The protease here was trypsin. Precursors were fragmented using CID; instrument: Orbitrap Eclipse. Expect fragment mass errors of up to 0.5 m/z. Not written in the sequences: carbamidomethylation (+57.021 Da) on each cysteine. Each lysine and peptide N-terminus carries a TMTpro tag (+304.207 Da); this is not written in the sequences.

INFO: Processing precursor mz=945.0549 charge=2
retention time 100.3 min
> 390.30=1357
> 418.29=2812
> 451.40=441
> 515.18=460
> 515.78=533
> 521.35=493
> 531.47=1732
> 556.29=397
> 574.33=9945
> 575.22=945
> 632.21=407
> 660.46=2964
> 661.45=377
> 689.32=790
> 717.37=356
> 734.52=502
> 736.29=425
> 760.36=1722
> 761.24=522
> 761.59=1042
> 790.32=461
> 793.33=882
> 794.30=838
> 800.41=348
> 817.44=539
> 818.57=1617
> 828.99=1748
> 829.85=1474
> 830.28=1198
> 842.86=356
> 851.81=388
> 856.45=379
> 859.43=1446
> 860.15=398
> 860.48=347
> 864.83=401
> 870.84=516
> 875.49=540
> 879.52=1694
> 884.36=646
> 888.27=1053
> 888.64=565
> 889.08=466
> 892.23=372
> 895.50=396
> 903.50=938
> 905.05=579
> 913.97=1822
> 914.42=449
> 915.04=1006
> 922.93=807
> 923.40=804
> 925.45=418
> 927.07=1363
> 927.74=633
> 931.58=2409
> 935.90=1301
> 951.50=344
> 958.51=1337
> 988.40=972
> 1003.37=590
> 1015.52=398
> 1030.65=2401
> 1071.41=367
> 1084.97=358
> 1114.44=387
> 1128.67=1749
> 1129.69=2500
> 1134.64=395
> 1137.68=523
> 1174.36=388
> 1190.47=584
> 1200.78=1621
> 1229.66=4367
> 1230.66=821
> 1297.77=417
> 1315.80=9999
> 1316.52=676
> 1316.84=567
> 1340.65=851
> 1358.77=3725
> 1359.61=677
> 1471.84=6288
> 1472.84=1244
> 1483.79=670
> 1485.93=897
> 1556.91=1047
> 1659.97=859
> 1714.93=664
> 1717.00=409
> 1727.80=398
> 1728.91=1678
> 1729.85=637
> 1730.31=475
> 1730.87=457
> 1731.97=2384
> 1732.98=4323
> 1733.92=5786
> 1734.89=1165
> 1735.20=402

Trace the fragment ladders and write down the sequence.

With m/z 945.0549 and charge 2+, the precursor has a neutral mass of 1888.095 Da.

y series, reading in from the C-terminus, initial value water plus a proton (19.018):
y ion 574.33: +555.31 = an unread stretch
y ion 689.32: +114.99 = D
y ion 760.36: +71.04 = A
y ion 859.43: +99.07 = V
y ion 958.51: +99.08 = V
y ion 1128.67: +170.16 = a gap consistent with A + V, or G + L/I
y ion 1229.66: +100.99 = T
y ion 1358.77: +129.11 = E
y ion 1471.84: +113.07 = L/I
MH+ minus the last y ion: 417.26 = L/I with the terminal +304.21

b ions, from the N-terminus, starting at a proton (1.007):
b1 418.29: +417.28 = L/I with the terminal +304.21
b2 531.47: +113.18 = L/I
b3 660.46: +128.99 = E
b5 818.57: +158.11 = a gap consistent with A + S, or G + T
b6 931.58: +113.01 = L/I
b7 1030.65: +99.07 = V
b8 1129.69: +99.04 = V
b9 1200.78: +71.09 = A
b10 1315.80: +115.02 = D
b12 1485.93: +170.13 = a gap consistent with A + V, or G + L/I
b13 1556.91: +70.98 = A
b15 1714.93: +158.02 = a gap consistent with A + S, or G + T
Subtracting water and the last b ion from MH+: 156.16 = R

Joining the ladders at b 818.57 and y 1128.67: 57.13 = G

The steps fix LLETGLVVAD(170.13 Da)A(158.02 Da)R, where a mass stands for residues that they leave open. L stands for leucine or isoleucine, which have the same mass.

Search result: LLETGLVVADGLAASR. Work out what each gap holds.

- GL: calculated 170.106, observed 170.13
- AS: calculated 158.069, observed 158.02
Whole peptide: calculated 1888.095 Da, measured 1888.095.

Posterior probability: 0.99
Peak assignments: a1 390.30; b1 418.29; b2 531.47; y6-H2O 556.29; y6 574.33; y6 isotope 575.22; b3 660.46; b3 isotope 661.45; y7 689.32; y8 760.36; y8 isotope 761.24; b5-H2O 800.41; b5 818.57; y9 859.43; b6 931.58; p-H2O^2 935.90; y10 958.51; b7 1030.65; y12 1128.67; b8 1129.69; b9 1200.78; y13 1229.66; y13 isotope 1230.66; b10-H2O 1297.77; b10 1315.80; y14-H2O 1340.65; y14 1358.77; y14 isotope 1359.61; y15 1471.84; y15 isotope 1472.84; b12 1485.93; b13 1556.91; b15 1714.93